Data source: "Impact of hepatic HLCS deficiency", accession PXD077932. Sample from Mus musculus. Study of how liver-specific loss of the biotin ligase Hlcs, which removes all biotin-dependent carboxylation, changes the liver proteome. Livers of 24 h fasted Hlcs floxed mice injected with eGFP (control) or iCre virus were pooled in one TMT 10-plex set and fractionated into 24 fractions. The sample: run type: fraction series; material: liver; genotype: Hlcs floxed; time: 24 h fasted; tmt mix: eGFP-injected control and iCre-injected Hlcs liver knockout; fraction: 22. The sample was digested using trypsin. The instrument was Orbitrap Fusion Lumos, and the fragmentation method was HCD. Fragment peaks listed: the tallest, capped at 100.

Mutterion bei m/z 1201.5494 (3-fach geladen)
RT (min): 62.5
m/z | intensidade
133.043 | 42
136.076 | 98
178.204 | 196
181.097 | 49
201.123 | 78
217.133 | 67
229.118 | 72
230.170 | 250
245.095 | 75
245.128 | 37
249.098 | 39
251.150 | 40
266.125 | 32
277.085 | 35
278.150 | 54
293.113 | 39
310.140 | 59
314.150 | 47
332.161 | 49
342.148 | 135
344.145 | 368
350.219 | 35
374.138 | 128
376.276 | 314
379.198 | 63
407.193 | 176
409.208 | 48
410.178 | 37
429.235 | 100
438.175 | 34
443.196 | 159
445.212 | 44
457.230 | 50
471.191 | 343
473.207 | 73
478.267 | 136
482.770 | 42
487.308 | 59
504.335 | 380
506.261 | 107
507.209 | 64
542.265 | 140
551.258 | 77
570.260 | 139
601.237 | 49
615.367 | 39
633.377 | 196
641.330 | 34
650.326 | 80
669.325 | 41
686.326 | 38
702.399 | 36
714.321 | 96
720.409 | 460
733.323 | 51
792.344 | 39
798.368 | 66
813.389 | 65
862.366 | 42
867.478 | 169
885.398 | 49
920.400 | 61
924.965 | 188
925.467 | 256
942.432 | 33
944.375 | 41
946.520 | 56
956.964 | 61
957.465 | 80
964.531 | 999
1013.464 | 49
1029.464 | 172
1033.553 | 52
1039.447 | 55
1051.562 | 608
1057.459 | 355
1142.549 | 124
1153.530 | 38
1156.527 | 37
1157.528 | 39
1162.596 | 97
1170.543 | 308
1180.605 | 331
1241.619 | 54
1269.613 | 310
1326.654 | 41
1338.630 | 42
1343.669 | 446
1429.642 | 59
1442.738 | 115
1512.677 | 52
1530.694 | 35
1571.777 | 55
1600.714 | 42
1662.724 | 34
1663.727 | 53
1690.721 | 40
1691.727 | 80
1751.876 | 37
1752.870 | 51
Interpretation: IDDIYGDQHLVC[+57.0215]TC[+57.0215]PPM[+15.9949]EVYESPFSEQK[+229.1629]
How sure: 90%
Elemental formula: C154[13C]4H237N36[15N]O53S3
Theoretical neutral mass: 3601.6254 Da
Mass error: +0.3 ppm
Precursor neutral mass: 3601.626 Da
Fragment ions: 133.043 imm C(cam), 136.076 imm Y, 201.123 a2, 217.133 int. PF-CO, 229.118 b2, 230.170 whole tag, 245.095 int. PM[+15.9949], 245.128 int. PF, 251.150 int. HL, 266.125 int. QH, 277.085 int. M[+15.9949]E, 293.113 int. YE, 314.150 int. SPF-H2O, 332.161 int. SPF, 342.148 int. PPM[+15.9949], 344.145 b3, 350.219 int. HLV, 374.138 int. PM[+15.9949]E, 376.276 y1, 429.235 a4, 438.175 int. GDQH, 457.230 b4, 471.191 int. PPM[+15.9949]E, 473.207 int. PM[+15.9949]EV, 482.770 y6++, 487.308 y2-NH3, 504.335 y2, 507.209 int. DDIY, 570.260 int. PPM[+15.9949]EV, 615.367 y3-H2O, 633.377 y3, 702.399 y4-H2O, 720.409 y4, 733.323 int. PPM[+15.9949]EVY, 792.344 b7, 867.478 y5, 920.400 b8, 924.965 y14-CH4SO++, 925.467 y14-CH4SO++ 13C, 946.520 y6-H2O, 956.964 y14++, 957.465 y14++ 13C, 964.531 y6, 1029.464 a9, 1033.553 y7-H2O, 1039.447 b9-H2O, 1051.562 y7, 1057.459 b9, 1142.549 a10, 1162.596 y8-H2O, 1170.543 b10, 1180.605 y8, 1241.619 a11, 1269.613 b11, 1326.654 y9-NH3, 1343.669 y9, 1429.642 b12, 1442.738 y10, 1512.677 b13-H2O, 1530.694 b13, 1571.777 y11, 1662.724 a14, 1663.727 a14 13C, 1690.721 b14, 1691.727 b14 13C, 1751.876 y13-CH4SO, 1752.870 y13-CH4SO 13C